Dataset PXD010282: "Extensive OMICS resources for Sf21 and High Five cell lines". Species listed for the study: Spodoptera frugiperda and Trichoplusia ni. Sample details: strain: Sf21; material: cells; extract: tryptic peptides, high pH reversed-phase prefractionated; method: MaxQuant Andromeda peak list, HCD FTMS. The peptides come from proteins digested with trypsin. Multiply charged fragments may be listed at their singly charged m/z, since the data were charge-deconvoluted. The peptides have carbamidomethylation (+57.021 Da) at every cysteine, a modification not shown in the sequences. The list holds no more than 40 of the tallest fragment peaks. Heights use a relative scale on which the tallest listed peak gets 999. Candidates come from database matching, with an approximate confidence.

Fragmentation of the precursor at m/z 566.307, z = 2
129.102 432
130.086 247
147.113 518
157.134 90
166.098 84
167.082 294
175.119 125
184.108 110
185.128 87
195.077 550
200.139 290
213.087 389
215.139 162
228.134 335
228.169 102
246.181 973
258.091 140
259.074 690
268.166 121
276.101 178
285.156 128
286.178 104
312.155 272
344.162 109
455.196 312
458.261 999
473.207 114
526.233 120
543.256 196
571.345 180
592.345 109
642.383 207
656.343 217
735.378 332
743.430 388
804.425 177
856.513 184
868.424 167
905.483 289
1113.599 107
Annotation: y_1 +K (147.113), y_2 +V (246.181), y_4 +PD (458.261), y_5 +L (571.345), y_5^2 (286.178), y_6 +A (642.383), y_7 +T (743.430), y_8 +I (856.513), b_2 +QM[+15.9949] (276.101), y_1-H2O (129.102), y_1-NH3 (130.086), y_2-H2O (228.169), b_2-H2O (258.091), b_2-NH3 (259.074), b_4-NH3 (473.207), b_5-H2O (543.256), b_6-H2O (656.343), b_8-H2O (868.424), int AL-CO (157.134), int AL (185.128), int PD (213.087), int IT (215.139), int PDV (312.155)
Suggested sequence: QM[+15.9949]ITALPDVK - 99%
Theoretical neutral mass: 1130.6005 Da
Backbone bonds with an ion: 7 of 9
Neutral mass: 1130.599 Da
Cleavage: one end was not made by the enzyme
Order not fixed by the main ion series: Q1-M2, P7-D8